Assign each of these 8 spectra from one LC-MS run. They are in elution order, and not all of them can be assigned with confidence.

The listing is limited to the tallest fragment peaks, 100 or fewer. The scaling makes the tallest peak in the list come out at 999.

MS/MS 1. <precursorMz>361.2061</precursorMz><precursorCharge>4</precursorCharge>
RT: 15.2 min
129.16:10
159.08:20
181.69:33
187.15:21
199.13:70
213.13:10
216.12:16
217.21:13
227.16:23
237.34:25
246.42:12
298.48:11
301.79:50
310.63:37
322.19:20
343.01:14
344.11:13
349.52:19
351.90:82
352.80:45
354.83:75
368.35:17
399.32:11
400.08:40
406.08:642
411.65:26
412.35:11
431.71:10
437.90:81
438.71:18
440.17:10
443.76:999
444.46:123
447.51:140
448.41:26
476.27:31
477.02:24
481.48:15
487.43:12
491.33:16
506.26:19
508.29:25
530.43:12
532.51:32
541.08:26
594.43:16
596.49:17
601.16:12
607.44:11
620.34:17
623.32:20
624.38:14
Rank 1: IIRPNIDEESKK, 99%
Assigned peaks: 181.69 is y3^2 | 199.13 is a2 | 227.16 is b2 | 310.63 is y5^2 | 406.08 is y10^3 | 411.65 is b7^2 | 437.90 is y11-H2O^3 or y11-NH3^3 | 443.76 is y11^3 | 476.27 is b8^2 | 541.08 is b9^2

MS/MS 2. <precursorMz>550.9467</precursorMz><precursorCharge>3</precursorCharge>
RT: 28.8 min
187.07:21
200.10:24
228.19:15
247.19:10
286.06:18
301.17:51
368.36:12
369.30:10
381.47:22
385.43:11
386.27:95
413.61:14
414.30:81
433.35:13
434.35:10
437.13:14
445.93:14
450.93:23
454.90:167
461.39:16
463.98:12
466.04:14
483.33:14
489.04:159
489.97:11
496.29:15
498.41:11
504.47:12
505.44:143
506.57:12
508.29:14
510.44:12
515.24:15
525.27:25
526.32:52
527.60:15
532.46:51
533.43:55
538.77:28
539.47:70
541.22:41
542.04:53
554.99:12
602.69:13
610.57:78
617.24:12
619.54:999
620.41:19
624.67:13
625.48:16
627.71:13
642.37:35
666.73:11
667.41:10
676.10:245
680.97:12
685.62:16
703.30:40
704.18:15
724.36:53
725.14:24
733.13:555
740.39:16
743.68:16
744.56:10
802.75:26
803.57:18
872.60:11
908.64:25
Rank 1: GENIEVTPALKDHVE, 99%
Assigned peaks: 187.07 is b2 | 301.17 is b3 | 386.27 is a4 | 414.30 is b4 | 454.90 is y8^2 | 489.04 is y13^3 | 505.44 is y9^2 | 525.27 is b5-H2O | 619.54 is y11^2 | 642.37 is b6 | 676.10 is y12^2 | 733.13 is y13^2 | 908.64 is y8

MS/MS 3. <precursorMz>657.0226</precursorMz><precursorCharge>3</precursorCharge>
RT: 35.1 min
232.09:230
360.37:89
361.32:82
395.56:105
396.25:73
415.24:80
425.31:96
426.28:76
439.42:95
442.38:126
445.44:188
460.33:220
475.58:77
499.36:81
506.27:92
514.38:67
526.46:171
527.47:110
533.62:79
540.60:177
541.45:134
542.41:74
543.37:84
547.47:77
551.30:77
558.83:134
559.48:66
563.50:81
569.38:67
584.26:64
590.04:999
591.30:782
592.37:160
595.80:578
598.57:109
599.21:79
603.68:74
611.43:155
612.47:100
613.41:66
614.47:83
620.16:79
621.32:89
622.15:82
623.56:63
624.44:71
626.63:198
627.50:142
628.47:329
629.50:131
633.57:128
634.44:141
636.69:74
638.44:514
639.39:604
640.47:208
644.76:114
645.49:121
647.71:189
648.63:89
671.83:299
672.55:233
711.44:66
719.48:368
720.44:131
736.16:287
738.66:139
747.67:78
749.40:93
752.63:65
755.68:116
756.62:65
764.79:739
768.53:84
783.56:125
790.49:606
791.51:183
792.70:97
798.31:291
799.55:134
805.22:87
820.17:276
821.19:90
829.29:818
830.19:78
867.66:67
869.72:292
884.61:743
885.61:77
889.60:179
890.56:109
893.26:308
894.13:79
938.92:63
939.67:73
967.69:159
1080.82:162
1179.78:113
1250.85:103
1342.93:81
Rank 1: ALQEGKPENIVAKMVEGR, 99%
Assigned peaks: 232.09 is y2 | 360.37 is y6^2 | 425.31 is b4-NH3 | 445.44 is y8^2 | 460.33 is y4 | 499.36 is b5 | 558.83 is y10^2 | 591.30 is y5 | 592.37 is y5 iso1 | 595.80 is y16^3 | 623.56 is y11^2 | 671.83 is y12^2 | 719.48 is y6 | 720.44 is y6 iso1 | 736.16 is y13^2 | 755.68 is b14^2 or y14-H2O^2 | 764.79 is y14^2 | 790.49 is y7 | 791.51 is y7 iso1 | 805.22 is b15^2 | 829.29 is y15^2 | 869.72 is b16^2 | 889.60 is y8 | 890.56 is y8 iso1 | 893.26 is y16^2 | 1179.78 is b11 | 1250.85 is b12

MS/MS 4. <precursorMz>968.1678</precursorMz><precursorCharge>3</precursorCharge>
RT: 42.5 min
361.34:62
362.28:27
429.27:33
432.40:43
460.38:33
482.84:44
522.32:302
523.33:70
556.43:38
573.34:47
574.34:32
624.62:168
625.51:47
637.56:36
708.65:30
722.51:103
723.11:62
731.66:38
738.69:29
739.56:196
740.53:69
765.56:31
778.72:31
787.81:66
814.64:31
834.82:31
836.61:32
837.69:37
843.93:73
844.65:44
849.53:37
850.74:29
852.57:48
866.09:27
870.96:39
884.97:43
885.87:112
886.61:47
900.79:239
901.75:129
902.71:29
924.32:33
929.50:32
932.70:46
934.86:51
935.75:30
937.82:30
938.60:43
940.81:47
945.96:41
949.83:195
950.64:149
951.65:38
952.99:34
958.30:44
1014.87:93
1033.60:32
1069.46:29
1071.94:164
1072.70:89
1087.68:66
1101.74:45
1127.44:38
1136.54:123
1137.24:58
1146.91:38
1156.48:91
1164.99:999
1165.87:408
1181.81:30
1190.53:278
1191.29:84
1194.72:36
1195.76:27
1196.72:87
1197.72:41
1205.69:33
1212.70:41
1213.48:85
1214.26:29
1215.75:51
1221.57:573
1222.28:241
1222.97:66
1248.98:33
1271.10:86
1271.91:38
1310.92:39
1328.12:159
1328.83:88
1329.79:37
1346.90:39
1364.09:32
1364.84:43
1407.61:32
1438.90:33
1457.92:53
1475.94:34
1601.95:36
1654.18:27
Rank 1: VFNVLGEN(deam)IDLNEPVPADAKKDPIHR selected as M+1, 70%; alternatively VFN(deam)VLGENIDLN(deam)EPVPADAKKDPIHR, 10%
Assigned peaks, assuming the first: 460.38 is b4 | 522.32 is y4 | 523.33 is y4 iso1 | 573.34 is b5 | 624.62 is y11^2 | 722.51 is y13^2 | 765.56 is y6 | 843.93 is y15^2 | 885.87 is y24^3 | 900.79 is y16^2 | 1014.87 is y18^2 | 1071.94 is y19^2 | 1136.54 is y20^2 | 1156.48 is y21-H2O^2 or y21-NH3^2 | 1164.99 is y21^2 | 1190.53 is b22^2 | 1215.75 is b11 | 1221.57 is y22^2 | 1271.10 is y23^2 | 1328.12 is y24^2

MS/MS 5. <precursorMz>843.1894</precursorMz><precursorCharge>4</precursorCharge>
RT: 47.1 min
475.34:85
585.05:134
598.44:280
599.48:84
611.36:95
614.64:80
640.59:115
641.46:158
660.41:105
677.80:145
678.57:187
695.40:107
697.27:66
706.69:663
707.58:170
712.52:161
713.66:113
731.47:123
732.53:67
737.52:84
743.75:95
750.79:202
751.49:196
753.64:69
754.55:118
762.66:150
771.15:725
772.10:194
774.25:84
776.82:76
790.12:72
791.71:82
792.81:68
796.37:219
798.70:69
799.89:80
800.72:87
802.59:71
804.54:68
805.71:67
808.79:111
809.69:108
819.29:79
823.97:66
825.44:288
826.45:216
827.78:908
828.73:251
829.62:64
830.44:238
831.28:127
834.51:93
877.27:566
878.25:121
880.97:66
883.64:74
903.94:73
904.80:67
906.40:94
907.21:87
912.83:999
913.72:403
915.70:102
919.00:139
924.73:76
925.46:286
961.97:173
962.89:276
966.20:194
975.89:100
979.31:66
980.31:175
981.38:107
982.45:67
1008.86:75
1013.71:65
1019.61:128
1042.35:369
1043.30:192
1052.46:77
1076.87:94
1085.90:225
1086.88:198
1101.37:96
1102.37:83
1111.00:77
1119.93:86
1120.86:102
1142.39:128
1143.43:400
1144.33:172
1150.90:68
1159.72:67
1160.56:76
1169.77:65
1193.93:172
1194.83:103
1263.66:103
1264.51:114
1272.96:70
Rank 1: SKVIGIDLGTTN(deam)SC(cam)VAVLEGGEPKVIANAEGNR, 50%; alternatively SKVIGIDLGTTNSC(cam)VAVLEGGEPKVIANAEGNR selected as M+1, 20%
A deamidated peptide is hard to tell from a heavier isotope of the unmodified one.
Assigned peaks, assuming the first: 475.34 is y4 | 598.44 is b6 | 599.48 is b6 iso1 | 660.41 is y6 | 695.40 is b7-H2O or y20^3 | 706.69 is y14^2 | 731.47 is y7 | 732.53 is y7 iso1 | 771.15 is y15^2 | 827.78 is y16^2 | 877.27 is y17^2 | 883.64 is b9 | 912.83 is y18^2 | 915.70 is b18^2 | 961.97 is y19^2 | 980.31 is b19^2 | 1042.35 is y20^2 | 1085.90 is y21^2 or b11 | 1143.43 is y22^2 | 1193.93 is y23^2 | 1263.66 is b25^2 or y25-H2O^2 | 1272.96 is y25^2

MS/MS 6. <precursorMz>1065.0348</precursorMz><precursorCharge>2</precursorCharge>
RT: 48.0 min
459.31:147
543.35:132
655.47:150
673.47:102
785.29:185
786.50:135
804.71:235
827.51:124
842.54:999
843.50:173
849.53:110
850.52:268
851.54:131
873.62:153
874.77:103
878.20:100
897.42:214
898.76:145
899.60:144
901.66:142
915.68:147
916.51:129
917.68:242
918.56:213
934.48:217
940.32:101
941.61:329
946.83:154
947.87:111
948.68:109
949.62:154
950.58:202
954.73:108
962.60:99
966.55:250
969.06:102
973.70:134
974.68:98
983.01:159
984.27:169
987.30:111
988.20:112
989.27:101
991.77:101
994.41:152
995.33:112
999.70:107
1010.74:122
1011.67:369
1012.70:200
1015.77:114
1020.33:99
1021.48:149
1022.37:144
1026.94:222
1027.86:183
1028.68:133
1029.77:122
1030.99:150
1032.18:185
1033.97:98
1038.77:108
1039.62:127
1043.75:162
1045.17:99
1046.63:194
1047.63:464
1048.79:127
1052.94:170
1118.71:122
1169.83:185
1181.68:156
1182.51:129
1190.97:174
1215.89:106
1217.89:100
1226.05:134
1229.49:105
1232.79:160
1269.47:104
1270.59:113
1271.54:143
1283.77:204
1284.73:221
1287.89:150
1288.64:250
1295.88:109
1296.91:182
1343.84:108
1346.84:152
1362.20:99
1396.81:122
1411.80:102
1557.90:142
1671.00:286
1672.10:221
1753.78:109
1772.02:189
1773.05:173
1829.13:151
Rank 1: RAVEQAELNGLNDFLTGPNA, 90%
Assigned peaks: 459.31 is y5 | 655.47 is b6 | 897.42 is b8 | 1011.67 is b9 | 1012.70 is b9 iso1 | 1118.71 is y11 | 1181.68 is b11 | 1182.51 is b11 iso1 | 1232.79 is y12 | 1295.88 is b12 | 1557.90 is b14 | 1671.00 is b15 | 1672.10 is b15 iso1 | 1772.02 is b16 | 1773.05 is b16 iso1 | 1829.13 is b17

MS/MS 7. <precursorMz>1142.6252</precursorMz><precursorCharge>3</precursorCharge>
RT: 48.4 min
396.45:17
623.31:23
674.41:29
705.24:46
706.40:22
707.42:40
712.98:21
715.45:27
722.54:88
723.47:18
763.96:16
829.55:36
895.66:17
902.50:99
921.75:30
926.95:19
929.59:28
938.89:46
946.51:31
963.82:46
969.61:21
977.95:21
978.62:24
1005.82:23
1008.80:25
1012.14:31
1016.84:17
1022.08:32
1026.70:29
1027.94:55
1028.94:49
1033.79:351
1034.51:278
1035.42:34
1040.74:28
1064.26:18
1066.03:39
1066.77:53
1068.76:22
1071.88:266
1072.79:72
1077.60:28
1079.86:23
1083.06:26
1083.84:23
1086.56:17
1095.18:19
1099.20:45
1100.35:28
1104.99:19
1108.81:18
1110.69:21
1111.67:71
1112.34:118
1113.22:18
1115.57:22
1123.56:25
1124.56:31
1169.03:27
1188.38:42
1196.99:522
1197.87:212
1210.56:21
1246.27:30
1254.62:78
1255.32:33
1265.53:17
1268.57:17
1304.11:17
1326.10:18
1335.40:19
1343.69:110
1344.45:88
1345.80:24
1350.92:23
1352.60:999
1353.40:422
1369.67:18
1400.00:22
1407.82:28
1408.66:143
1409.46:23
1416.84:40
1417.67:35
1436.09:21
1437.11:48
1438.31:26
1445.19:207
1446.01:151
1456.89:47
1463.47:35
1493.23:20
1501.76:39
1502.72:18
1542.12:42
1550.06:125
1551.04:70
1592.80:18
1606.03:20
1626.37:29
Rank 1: IVNPLGQ(deam)PVDGLGPILTSKTRPIESPAPGVMDR, 70%
Assigned peaks: 674.41 is y6 | 722.54 is y20^3 | 902.50 is b9-NH3 | 929.59 is y9 | 1034.51 is b10 or y19^2 | 1071.88 is y31^3 | 1079.86 is b21^2 | 1083.06 is y20^2 | 1111.67 is y21^2 | 1196.99 is y23^2 | 1343.69 is y26-NH3^2 or y26-H2O^2 | 1352.60 is y26^2 | 1445.19 is y28^2 or b29-H2O^2 | 1501.76 is y29^2 | 1550.06 is y30^2 | 1626.37 is b32^2

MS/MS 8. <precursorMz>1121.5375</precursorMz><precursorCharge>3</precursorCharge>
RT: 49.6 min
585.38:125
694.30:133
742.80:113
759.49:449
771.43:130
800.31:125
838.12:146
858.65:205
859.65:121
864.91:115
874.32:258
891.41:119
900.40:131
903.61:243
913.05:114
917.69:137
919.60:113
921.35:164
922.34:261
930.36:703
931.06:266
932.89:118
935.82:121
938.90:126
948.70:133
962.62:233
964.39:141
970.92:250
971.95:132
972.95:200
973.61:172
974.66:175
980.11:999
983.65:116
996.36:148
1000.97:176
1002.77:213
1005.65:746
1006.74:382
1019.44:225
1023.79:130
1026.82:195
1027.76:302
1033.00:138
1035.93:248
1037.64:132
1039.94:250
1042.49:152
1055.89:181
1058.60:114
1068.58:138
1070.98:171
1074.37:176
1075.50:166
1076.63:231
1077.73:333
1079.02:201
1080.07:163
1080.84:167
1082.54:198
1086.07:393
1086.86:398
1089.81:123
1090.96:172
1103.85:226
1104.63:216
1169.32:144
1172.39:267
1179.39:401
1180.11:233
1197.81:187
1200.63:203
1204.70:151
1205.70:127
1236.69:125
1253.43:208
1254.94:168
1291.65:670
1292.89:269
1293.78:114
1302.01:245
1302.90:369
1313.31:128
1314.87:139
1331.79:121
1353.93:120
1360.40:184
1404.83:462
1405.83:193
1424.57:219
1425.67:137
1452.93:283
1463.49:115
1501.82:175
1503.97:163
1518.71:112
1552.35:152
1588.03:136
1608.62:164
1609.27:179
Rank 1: SAIANAEHN(deam)YEMDANNLVISQAFVDEGPTLK, 25%; alternatively SAIANAEHNYEMDAN(deam)NLVISQAFVDEGPTLK, 25%; alternatively SAIAN(deam)AEHNYEMDANNLVISQAFVDEGPTLK, 20%; alternatively SAIANAEHNYEMDANN(deam)LVISQAFVDEGPTLK, 15%
The doubt is over which residue is modified.
Assigned peaks, assuming the first: 759.49 is y7 | 858.65 is y8 | 859.65 is y8 iso1 | 930.36 is b17^2 | 980.11 is b18^2 | 1005.65 is y9 | 1006.74 is y9 iso1 | 1027.76 is b19-H2O^2 | 1076.63 is y10 | 1179.39 is b22^2 | 1204.70 is y11 | 1205.70 is y11 iso1 | 1253.43 is b23^2 | 1291.65 is y12 | 1302.90 is b24^2 | 1353.93 is y24^2 | 1360.40 is b25^2 | 1404.83 is y13 | 1405.83 is y13 iso1 | 1503.97 is y14 | 1518.71 is b14 | 1552.35 is b29^2

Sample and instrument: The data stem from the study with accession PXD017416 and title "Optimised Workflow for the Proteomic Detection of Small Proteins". The sample was obtained from Bacillus subtilis subsp. subtilis str. 168. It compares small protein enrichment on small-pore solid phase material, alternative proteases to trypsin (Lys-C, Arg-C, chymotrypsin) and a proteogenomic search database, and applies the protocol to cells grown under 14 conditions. Digestion protease: trypsin. The peptide ions were fragmented by CID. Fragments were measured at unit resolution, so match them within 0.5 m/z.